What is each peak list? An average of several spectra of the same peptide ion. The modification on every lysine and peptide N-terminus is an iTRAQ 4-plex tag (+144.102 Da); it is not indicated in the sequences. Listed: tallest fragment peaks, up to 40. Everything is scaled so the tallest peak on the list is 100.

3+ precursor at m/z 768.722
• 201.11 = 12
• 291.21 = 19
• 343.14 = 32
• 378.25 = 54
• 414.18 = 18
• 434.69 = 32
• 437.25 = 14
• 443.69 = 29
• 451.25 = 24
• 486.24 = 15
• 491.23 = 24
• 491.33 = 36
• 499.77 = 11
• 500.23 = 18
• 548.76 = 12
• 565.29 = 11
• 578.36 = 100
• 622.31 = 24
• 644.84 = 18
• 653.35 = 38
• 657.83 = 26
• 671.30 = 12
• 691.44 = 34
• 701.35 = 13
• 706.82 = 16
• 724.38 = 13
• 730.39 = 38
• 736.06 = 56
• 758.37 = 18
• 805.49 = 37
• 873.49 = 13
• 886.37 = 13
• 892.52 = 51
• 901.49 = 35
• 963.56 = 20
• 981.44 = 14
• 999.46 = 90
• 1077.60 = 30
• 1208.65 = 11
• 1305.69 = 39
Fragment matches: 291.21 (y1 +K); 378.25 (y2 +S); 491.33 (y3 +L); 578.36 (y4 +S); 691.44 (y5 +L); 805.49 (y6 +N); 892.52 (y7 +S); 963.56 (y8 +A); 1077.60 (y9 +N); 1208.65 (y10 +M); 1305.69 (y11 +P); 653.35 (y11^2+); 886.37 (b6); 443.69 (b6^2+); 999.46 (b7 +I); 500.23 (b7^2+); 548.76 (b8^2+ +P); 671.30 (b10^2+ +MN); 706.82 (b11^2+ +A); 644.84 (y11-NH3^2+); 434.69 (b6-H2O^2+); 901.49 (b7-H3PO4); 451.25 (b7-H3PO4^2+); 491.23 (b7-H2O^2+); 499.77 (b8-H3PO4^2+); 565.29 (b9-H3PO4^2+); 622.31 (b10-H3PO4^2+); 657.83 (b11-H3PO4^2+); 701.35 (b12-H3PO4^2+); 758.37 (b13-H3PO4^2+); 736.06 (parent-H3PO4^3+); 343.14 (internal PMN); 414.18 (internal PMNA)
Peptide call: TS[Phospho]SRETIPMNASNLSLSK
Assignment confidence: 0.40
Other possibilities: TSS[Phospho]RETIPMNASNLSLSK, 0.35; T[Phospho]SSRETIPMNASNLSLSK, 0.20

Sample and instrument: Source organism: Mus musculus. Acquired with HCD fragmentation.